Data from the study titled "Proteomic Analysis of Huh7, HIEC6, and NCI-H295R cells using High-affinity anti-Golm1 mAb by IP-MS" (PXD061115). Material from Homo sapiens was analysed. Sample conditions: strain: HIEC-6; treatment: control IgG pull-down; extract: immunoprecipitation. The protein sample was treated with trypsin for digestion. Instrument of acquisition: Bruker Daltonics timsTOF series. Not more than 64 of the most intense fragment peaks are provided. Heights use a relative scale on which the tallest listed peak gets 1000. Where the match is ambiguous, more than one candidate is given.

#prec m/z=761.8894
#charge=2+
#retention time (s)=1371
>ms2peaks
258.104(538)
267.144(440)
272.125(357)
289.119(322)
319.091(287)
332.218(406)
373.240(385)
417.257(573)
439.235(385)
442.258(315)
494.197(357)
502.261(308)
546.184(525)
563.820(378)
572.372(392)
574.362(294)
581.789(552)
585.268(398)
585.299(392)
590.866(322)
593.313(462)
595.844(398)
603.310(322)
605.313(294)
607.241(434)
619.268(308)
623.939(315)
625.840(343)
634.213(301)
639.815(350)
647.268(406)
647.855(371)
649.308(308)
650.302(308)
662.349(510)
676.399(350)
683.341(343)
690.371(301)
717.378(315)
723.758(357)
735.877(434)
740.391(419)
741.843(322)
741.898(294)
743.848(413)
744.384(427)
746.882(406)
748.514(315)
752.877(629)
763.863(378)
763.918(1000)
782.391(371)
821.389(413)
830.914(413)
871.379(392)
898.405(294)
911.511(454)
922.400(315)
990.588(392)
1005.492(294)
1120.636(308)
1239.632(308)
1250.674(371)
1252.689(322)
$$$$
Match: unknown
Observed mass: 1521.764 Da